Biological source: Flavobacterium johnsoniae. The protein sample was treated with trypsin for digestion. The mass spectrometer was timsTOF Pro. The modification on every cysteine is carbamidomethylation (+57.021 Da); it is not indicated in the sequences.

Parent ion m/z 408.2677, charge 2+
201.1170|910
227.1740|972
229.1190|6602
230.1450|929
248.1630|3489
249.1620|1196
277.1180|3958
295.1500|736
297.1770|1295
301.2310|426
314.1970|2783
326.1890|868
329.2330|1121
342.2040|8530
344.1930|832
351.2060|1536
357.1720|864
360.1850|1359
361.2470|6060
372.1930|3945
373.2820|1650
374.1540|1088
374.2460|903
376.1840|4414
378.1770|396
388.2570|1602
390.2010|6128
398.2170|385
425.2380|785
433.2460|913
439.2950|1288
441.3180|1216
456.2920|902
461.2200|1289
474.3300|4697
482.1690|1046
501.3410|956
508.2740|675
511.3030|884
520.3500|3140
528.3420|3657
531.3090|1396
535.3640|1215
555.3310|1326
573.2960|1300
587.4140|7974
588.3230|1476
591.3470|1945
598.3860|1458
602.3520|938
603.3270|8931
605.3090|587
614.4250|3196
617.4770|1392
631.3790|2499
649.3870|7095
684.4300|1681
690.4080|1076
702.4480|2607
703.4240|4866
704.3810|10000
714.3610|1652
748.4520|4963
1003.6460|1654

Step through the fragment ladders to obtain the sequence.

Charge 2+ and m/z 408.2677 put the neutral mass of the precursor at 814.521 Da.

y series | from C-terminus | start H2O + H+ (19.018):
y2 248.1630: +229.1452 = a gap that may be K + T (this step gives no order)
y3 361.2470: +113.0840 = L/I
y4 474.3300: +113.0830 = L/I
y5 587.4140: +113.0840 = L/I
y6 702.4480: +115.0340 = D
Remaining mass between the last y ion and MH+: 113.08 = L/I

b series, N-terminal residue first, counted from a proton (1.007):
b2 229.1190: +228.1117 = a gap that may be D + L/I, or E + V, or M + P (this step gives no order)
b3 342.2040: +113.0850 = L/I

These singly charged ions give only part of the sequence: LDLLL(229.1452 Da). Read L as L or I.

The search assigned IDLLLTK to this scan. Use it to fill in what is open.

Gap 229.1452 -> TK (229.143)
The whole peptide comes to 814.516 Da, against 814.521 measured.

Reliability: 98%
Fragment matches:
248.1630 → y2+
361.2470 → y3+
474.3300 → y4+
587.4140 → y5+
702.4480 → y6+
229.1190 → b2+
342.2040 → b3+
684.4300 → y6-H2O+